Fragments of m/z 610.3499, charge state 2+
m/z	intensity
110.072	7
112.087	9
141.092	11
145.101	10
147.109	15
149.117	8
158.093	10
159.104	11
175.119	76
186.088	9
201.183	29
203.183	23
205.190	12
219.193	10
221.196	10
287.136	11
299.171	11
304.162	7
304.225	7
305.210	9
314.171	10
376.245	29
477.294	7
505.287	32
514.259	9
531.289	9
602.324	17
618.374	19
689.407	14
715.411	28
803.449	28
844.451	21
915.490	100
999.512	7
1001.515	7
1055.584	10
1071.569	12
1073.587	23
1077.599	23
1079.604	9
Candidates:
1) (+304.21)-AELANIER 0.99
Molecular formula: C45[13C]7H90N15[15N]O17
Calculated mass: 1218.6875 Da
Mass error: -1.8 ppm
Intensity explained: 52%
Bond coverage: 7 of 7
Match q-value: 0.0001
Annotated peaks: [(175.12, "y1"), (304.16, "y2"), (531.29, "y4"), (602.32, "y5"), (715.41, "y6"), (844.45, "y7"), (376.25, "b1"), (505.29, "b2"), (618.37, "b3"), (689.41, "b4"), (803.45, "b5"), (158.09, "y1-NH3"), (287.14, "y2-NH3"), (514.26, "y4-NH3"), (477.29, "a2"), (186.09, "internal AN"), (299.17, "internal LAN"), (314.17, "internal ELA"), (112.09, "R-NH3 immonium"), (305.21, "cleaved tag")]

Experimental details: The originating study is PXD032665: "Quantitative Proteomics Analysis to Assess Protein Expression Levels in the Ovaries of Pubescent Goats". Species of origin: Capra hircus. The sample: strain: Anhui white goat; material: ovary; itraq mix: prepubertal and pubertal ovaries. Enzymatic digestion was performed using trypsin. Instrument of acquisition: Q Exactive HF.